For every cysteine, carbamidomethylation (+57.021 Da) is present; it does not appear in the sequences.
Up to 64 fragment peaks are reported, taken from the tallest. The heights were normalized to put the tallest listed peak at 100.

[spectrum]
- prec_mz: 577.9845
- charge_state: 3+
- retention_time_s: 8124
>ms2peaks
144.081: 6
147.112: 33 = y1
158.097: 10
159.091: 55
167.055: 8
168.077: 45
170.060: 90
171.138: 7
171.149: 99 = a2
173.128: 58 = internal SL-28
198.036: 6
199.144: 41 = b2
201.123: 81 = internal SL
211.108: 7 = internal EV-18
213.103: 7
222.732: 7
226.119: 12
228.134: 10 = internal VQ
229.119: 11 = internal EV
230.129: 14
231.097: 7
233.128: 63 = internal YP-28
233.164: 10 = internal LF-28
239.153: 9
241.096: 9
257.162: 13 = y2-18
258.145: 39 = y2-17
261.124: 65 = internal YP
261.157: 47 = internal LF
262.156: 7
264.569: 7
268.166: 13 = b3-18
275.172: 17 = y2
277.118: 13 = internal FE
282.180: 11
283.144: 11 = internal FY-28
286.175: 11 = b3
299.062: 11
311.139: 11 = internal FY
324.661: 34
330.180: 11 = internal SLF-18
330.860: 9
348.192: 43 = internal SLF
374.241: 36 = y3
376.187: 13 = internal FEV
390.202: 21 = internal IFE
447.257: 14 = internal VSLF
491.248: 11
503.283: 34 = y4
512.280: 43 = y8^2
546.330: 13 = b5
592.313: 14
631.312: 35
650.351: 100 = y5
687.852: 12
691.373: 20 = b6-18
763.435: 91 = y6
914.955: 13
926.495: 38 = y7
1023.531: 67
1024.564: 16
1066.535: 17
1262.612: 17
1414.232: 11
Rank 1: VVSLFYPYIFEVQK
Certainty: firm, 99%
PTMs: none
Theoretical neutral mass: 1730.9283 Da
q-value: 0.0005
From protein: TonB C-terminal domain-containing protein (Bd2790, Q6MJI7)
Position in protein: 144-157
Taxon: Bdellovibrio bacteriovorus
Neutral mass: 1730.932 Da

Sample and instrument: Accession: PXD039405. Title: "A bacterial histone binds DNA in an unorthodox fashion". Experimental condition: organism: Bdellovibrio bacteriovorus; material: cells; extract: whole cell extract; method: Q Exactive, HCD, 120 min gradient. Peptides were produced with trypsin as the protease. The data were collected using HCD fragmentation.